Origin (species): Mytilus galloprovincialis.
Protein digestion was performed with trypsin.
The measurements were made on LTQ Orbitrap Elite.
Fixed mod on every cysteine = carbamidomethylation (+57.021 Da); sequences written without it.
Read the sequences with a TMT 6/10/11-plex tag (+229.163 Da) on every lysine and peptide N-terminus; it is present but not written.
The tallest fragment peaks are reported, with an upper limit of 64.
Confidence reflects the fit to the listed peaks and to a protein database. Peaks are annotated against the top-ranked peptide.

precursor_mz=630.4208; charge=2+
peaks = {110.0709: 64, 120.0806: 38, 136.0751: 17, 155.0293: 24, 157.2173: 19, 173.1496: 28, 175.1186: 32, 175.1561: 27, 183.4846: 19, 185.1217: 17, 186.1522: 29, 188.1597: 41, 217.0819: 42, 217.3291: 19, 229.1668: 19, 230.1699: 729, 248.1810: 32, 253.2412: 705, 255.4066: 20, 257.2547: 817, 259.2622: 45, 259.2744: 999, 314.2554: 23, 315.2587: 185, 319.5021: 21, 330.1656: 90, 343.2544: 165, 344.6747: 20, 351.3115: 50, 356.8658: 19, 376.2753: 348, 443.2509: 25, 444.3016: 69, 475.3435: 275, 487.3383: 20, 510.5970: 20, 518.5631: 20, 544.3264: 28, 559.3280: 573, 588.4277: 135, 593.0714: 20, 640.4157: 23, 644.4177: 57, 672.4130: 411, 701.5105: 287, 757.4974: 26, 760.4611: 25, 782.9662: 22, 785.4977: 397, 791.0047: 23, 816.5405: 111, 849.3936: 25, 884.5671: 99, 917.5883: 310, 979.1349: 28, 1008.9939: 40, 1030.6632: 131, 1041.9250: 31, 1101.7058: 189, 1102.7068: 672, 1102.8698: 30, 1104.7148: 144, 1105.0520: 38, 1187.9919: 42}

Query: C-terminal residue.
Lysine, written K.

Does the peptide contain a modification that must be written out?
No modifications to list.

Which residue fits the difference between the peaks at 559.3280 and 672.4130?
Observed difference: 113.0850. Matching residue: leucine or isoleucine (L/I). Residue mass: 113.0841.

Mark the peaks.
376.2753 [y(1) +K], 475.3435 [y(2) +V], 588.4277 [y(3) +I], 701.5105 [y(4) +L], 816.5405 [y(5) +D], 917.5883 [y(6) +T], 343.2544 [b(1) +I], 444.3016 [b(2) +T], 559.3280 [b(3) +D], 672.4130 [b(4) +L], 785.4977 [b(5) +I], 884.5671 [b(6) +V], 315.2587 [a(1)], 644.4177 [a(4)], 757.4974 [a(5)], 330.1656 [internal TDL], 443.2509 [internal TDLI], 230.1699 [tag ion]

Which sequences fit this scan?
1. ITDLIVK - 90%

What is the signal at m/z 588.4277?
Peak m/z 588.4277 -> y(3): the last 3 residues (IVK), charge 1+.

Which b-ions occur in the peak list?
b1, b2, b3, b4, b5 and b6.

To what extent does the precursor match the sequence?
With a calculated m/z of 630.4206, the error comes to +0.3 ppm.

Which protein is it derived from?
L-fuconate dehydratase (MGAL_10B032926, A0A8B6GRW0), residues 7 to 13; it is shared, with other genes numbering 5.